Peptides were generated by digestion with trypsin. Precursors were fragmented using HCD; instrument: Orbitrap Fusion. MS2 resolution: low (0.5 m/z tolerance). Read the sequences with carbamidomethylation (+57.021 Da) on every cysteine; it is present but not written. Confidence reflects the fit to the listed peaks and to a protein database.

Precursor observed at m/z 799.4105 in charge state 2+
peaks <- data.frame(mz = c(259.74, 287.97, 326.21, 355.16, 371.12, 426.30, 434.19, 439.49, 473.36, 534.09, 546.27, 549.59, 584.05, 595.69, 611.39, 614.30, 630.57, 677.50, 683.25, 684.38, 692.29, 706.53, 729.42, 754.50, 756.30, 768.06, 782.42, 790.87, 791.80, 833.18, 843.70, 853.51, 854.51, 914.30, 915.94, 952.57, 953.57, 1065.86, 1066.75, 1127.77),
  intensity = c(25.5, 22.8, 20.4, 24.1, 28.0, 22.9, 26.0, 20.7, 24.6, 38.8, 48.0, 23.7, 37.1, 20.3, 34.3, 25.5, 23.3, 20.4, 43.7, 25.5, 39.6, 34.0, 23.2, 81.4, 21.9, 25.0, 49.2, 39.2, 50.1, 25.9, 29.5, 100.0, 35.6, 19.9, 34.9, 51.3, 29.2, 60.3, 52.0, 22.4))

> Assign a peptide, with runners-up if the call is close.
SGECVLVVAHGNSLR
Confidence in the match: 99%

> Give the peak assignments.
546.27 y5, 683.25 y6, 754.50 y7, 853.51 y8, 952.57 y9, 1065.86 y10, 756.30 y14++, 434.19 b4, 790.87 prec-H2O++, 684.38 y6 isotope, 854.51 y8 isotope, 953.57 y9 isotope

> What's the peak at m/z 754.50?
m/z 754.50 represents y7, namely the last 7 residues (AHGNSLR), charge 1+.

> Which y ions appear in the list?
y5, y6, y7, y8, y9, y10 and y14.

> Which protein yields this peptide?
2,3-bisphosphoglycerate-dependent phosphoglycerate mutase (gpmA, A0AAX3WIH6), residues 152 to 166.

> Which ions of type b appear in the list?
b4.